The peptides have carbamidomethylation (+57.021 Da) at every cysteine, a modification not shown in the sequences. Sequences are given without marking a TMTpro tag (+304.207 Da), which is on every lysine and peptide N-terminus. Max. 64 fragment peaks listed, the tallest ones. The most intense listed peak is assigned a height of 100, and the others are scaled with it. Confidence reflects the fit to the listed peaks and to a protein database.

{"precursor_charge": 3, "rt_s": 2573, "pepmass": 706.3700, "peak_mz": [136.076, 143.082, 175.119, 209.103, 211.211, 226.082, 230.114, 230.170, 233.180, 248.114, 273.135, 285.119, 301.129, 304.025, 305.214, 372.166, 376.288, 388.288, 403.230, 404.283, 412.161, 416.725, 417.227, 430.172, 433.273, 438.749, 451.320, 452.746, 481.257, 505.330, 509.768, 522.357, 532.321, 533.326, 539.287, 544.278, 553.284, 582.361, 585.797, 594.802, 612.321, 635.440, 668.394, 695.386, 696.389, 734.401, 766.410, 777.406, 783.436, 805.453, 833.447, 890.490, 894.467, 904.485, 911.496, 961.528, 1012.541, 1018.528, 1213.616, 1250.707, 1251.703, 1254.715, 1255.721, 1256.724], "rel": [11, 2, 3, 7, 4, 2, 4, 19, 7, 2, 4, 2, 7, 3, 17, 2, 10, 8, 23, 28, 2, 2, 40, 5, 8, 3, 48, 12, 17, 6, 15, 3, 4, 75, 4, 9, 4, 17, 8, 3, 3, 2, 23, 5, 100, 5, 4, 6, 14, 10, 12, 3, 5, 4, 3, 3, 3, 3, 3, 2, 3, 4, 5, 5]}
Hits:
* VEYHAGGSTQNSMK (0.99)
Mods: only the fixed ones | Elemental formula: C78[13C]14H147N21[15N]4O29S | Theoretical neutral mass: 2116.0868 Da | Backbone bonds with an ion: 12 of 13 | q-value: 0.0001 | Order taken from the database: N11-S12
Matched peaks:
* 136.08 = imm Y
* 209.10 = internal HA
* 230.11 = internal TQ
* 273.14 = internal YH-CO
* 301.13 = internal YH
* 305.21 = tag ion
* 372.17 = internal YHA
* 376.29 = a1
* 404.28 = b1
* 412.16 = internal EYH-H2O
* 417.23 = b4++
* 430.17 = internal EYH
* 451.32 = y1
* 452.75 = b5++
* 481.26 = b6++
* 505.33 = a2
* 509.77 = b7++
* 533.33 = b2
* 544.28 = b8-H2O++
* 553.28 = b8++
* 582.36 = y2
* 594.80 = b9-H2O++
* 668.39 = a3
* 696.39 = b3
* 766.41 = y4-NH3
* 783.44 = y4
* 805.45 = a4
* 833.45 = b4
* 894.47 = y5-NH3
* 904.49 = b5
* 911.50 = y5
* 1012.54 = y6
* 1018.53 = b7
* 1213.62 = y9
Probable co-eluting peptide: QNTELAK, 2+, precursor 706.42. Ions: y2 522.36, y3 635.44, b4 777.41, b5 890.49, b6 961.53

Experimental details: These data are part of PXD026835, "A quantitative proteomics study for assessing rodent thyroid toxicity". organism=Rattus norvegicus. Cleavage enzyme: trypsin. Fragment spectra were generated by HCD and measured on Q Exactive HF.